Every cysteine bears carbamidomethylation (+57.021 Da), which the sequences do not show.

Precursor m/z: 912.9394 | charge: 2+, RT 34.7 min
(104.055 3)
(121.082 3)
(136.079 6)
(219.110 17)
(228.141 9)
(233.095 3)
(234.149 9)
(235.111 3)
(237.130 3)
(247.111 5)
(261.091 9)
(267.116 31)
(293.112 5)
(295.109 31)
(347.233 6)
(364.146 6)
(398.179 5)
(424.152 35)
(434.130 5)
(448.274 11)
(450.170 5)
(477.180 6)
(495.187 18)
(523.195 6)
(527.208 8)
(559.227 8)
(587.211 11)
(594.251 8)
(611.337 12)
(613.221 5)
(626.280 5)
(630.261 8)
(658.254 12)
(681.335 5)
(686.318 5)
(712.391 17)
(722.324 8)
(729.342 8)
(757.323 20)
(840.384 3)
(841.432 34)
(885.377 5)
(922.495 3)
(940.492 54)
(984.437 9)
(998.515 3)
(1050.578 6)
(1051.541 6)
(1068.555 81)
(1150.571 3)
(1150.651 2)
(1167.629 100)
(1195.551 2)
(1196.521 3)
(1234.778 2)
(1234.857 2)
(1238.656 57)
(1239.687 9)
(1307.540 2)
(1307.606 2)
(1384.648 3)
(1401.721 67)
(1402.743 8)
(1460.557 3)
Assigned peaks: [(104.06, "immonium M"), (233.10, "int ME-CO"), (234.15, "y2"), (261.09, "int ME"), (267.12, "a2"), (293.11, "int EY"), (295.11, "b2"), (347.23, "y3"), (424.15, "b3"), (448.27, "y4"), (495.19, "int MEYA"), (587.21, "b4"), (611.34, "y5"), (630.26, "a5"), (658.25, "b5"), (712.39, "y6"), (757.32, "b6"), (841.43, "y7"), (885.38, "b7"), (922.50, "y8-H2O"), (940.49, "y8"), (984.44, "b8"), (1051.54, "y9-NH3"), (1068.56, "y9"), (1167.63, "y10"), (1196.52, "b10-H2O"), (1238.66, "y11"), (1401.72, "y12")]
Call: YMEYAVQVETYTLSK
Chance of being right: 99%
Mods: none; Chemical formula: C83H125N17O27S; Matched intensity: 78%; Cleavages seen: 12 of 14; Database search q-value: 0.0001; Precursor neutral mass: 1823.864 Da; Residues the ladder does not order: Y1-M2, S14-K15

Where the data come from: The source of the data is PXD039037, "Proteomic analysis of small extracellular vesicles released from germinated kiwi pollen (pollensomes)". Material from Actinidia chinensis was analysed. Recorded for this sample: material: extracellular vesicles from pollen; treatment: germinated pollen; medium: germination medium (10% sucrose, boric acid, calcium nitrate). The peptides result from digestion with trypsin. Instrument = TripleTOF 6600.